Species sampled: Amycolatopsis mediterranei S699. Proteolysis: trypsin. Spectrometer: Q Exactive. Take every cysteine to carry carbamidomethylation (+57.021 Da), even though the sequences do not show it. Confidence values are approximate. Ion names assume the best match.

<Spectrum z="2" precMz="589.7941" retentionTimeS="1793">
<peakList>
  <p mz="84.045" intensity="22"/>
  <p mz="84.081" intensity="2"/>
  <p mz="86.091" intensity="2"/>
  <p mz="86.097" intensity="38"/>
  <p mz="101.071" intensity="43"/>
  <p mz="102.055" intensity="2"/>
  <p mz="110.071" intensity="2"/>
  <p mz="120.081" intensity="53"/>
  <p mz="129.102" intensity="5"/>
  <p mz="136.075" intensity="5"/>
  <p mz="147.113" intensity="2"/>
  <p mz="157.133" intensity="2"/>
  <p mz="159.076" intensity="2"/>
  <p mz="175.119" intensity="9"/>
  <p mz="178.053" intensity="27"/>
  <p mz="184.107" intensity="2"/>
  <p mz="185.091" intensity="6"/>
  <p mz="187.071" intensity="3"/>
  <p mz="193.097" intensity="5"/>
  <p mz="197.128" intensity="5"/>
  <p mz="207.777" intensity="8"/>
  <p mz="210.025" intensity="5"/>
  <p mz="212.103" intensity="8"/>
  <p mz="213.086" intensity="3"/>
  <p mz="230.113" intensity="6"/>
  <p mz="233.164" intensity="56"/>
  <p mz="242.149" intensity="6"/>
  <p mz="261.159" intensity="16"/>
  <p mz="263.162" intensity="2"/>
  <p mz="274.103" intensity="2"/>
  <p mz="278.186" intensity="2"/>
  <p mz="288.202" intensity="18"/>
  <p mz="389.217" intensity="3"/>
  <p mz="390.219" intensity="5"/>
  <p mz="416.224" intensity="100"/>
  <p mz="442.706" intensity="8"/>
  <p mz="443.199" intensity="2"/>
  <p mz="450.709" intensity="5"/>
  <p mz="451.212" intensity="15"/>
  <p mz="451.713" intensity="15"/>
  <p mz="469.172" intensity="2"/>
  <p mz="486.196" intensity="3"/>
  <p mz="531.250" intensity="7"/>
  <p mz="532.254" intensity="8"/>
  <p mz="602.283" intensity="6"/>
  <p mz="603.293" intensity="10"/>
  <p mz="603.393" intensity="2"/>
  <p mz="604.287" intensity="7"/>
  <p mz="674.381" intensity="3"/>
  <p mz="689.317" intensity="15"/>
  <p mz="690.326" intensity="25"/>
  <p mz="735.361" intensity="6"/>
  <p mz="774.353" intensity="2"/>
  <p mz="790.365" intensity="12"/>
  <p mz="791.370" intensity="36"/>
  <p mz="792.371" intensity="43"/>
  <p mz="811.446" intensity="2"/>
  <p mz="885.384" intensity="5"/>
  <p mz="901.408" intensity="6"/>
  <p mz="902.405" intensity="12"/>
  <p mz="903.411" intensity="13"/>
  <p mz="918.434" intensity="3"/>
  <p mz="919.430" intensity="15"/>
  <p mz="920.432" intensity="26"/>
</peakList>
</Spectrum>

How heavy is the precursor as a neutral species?
Multiplying (m/z − 1.00728) by 2 gives a neutral mass of 1177.574 Da.

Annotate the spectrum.
175.119 -> y1 +R, 416.224 -> y4 +PSG, 531.250 -> y5 +D, 602.283 -> y6 +A, 689.317 -> y7 +S, 790.365 -> y8 +T, 918.434 -> y9 +Q, 261.159 -> b2 +FL, 389.217 -> b3 +Q, 901.408 -> y9-17, 450.709 -> y9-18^2+, 233.164 -> a2, 159.076 -> internal SA, 185.091 -> internal PS, 187.071 -> internal AD, 212.103 -> internal QT-18, 213.086 -> internal DP, 230.113 -> internal QT, 242.149 -> internal LQ, 274.103 -> internal SAD, 84.045 -> Q-17 immonium, 86.097 -> L/I immonium, 101.071 -> Q immonium, 120.081 -> F immonium

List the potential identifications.
FLQTSADPSGR
Estimated probability: 99%

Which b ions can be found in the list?
b2 and b3.

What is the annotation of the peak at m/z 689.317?
m/z 689.317 is assigned as y7, that is, the last 7 residues (SADPSGR), charge 1+.

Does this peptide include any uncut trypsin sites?
No site was missed.

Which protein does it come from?
Phosphatase (RAM_47580, A0A9R0UFK4), residues 245 to 255.